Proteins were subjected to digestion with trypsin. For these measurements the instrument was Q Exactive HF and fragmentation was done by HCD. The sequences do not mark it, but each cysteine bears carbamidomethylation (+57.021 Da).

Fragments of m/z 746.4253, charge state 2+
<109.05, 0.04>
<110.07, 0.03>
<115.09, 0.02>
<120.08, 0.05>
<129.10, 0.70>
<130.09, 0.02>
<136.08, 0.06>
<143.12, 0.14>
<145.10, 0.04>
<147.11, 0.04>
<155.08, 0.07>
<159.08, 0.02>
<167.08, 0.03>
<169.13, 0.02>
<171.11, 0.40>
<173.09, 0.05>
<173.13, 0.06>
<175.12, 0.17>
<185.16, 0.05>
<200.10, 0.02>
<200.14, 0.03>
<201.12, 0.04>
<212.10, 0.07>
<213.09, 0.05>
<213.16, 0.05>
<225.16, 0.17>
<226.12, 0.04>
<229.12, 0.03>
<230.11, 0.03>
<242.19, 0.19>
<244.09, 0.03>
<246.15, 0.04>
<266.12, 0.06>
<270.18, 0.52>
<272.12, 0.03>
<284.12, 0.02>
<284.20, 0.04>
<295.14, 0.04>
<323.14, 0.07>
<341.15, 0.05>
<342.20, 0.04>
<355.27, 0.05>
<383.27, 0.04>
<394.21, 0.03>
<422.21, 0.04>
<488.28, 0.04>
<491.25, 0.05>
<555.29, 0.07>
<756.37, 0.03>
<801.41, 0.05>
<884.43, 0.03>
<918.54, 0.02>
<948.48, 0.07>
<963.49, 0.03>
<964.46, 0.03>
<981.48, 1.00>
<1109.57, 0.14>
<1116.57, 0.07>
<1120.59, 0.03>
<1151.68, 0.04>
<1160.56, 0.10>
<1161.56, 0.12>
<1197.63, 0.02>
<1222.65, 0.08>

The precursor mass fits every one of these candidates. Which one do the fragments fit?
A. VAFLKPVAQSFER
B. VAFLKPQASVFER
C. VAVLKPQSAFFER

C
How many b and y ions does each candidate match? 2 for A, 2 for B and 11 for C.

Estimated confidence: probable
Interpreted peaks:
120.08,imm(F)
143.12,a2
159.08,internal SA
171.11,b2
175.12,y1
185.16,internal VL-CO
213.16,internal VL
226.12,internal PQ
242.19,a3
270.18,b3
284.20,internal AVL
355.27,a4
383.27,b4
491.25,y8++
555.29,y9++
756.37,y6
884.43,y7
964.46,y8-NH3
981.48,y8
1109.57,y9
1222.65,y10